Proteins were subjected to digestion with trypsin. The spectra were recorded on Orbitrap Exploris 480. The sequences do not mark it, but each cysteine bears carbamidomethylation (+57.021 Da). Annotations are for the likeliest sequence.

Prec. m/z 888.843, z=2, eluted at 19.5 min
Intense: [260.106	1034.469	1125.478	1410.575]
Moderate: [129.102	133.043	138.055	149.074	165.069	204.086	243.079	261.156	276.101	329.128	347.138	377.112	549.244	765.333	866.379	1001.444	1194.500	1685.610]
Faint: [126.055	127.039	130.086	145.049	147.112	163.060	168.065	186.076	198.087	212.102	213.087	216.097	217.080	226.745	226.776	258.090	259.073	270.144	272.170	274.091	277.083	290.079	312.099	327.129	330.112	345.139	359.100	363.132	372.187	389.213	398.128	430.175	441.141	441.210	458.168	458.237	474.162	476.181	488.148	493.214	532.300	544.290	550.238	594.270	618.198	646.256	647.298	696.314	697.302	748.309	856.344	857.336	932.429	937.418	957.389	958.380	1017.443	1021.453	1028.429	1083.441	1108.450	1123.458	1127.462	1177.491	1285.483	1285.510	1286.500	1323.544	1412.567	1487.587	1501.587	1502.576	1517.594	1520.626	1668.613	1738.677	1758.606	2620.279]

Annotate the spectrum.
129.10 -> y1-H2O | 130.09 -> y1-NH3 | 133.04 -> Imm-C(cam) | 147.11 -> y1 | 212.10 -> b2-CH4SO | 258.09 -> b2-H2O | 259.07 -> b2-NH3 | 261.16 -> y2 | 276.10 -> b2 | 363.13 -> b3 | 372.19 -> y3-NH3 | 389.21 -> y3 | 474.16 -> b4-H2O | 549.24 -> y4 | 696.31 -> y5 | 856.34 -> y6 | 957.39 -> y7 | 1028.43 -> y8 | 1108.45 -> y9-NH3 | 1125.48 -> y9 | 1285.51 -> y10 | 1501.59 -> y12

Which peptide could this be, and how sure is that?
M[+15.9949]QSECPATCFCQNK [98%]

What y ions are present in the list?
y1, y2, y3, y4, y5, y6, y7, y8, y9, y10 and y12.

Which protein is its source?
BATXCRISP1 (A0A1L8D673, Bothrops atrox), residues 225 to 238.

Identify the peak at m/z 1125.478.
The identity of the m/z 1125.478 peak is y9: the last 9 residues (PATCFCQNK), charge 1+.

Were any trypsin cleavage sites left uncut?
No missed cleavages.